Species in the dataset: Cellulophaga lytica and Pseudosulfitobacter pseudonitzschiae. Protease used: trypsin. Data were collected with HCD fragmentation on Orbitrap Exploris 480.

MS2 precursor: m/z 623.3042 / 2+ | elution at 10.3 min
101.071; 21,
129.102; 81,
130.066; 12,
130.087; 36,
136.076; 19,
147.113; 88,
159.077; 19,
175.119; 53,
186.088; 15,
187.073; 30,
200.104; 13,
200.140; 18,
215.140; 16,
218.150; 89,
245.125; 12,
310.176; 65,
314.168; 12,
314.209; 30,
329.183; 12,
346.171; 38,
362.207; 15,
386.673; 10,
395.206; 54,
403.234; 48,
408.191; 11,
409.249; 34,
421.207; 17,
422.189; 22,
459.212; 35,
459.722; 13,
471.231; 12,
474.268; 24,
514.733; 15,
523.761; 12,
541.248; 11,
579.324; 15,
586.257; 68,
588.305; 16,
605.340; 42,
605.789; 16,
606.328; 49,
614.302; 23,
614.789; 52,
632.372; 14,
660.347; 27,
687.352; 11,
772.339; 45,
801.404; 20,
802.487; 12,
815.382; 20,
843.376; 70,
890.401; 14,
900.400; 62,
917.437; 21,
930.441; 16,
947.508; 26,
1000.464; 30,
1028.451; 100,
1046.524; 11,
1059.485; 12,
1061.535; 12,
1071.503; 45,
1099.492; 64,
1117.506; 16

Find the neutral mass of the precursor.
1244.594 Da. Working: subtract the proton mass 1.00728 from the m/z, then multiply by 2.

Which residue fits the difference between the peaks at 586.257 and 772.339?
The gap comes to 186.082. The residue that fits is tryptophan (W), residue mass 186.079.

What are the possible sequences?
AQRDDWAGQAK
Confidence in the match: 99%
Not ruled out: none in contention

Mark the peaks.
147.113 y1+ | 218.150 y2+ | 403.234 y4+ | 474.268 y5+ | 660.347 y6+ | 890.401 y8+ | 523.761 y9++ | 200.104 b2+ | 471.231 b4+ | 586.257 b5+ | 772.339 b6+ | 386.673 b6++ | 843.376 b7+ | 422.189 b7++ | 900.400 b8+ | 1028.451 b9+ | 514.733 b9++ | 1099.492 b10+ | 129.102 y1-H2O+ | 130.087 y1-NH3+ | 200.140 y2-H2O+ | 329.183 y3-NH3+ | 541.248 b10-H2O++ | 815.382 a7+ | 1000.464 a9+ | 1071.503 a10+ | 614.302 p-H2O++ | 614.789 p-NH3++ | 186.088 internal GQ | 101.071 immonium Q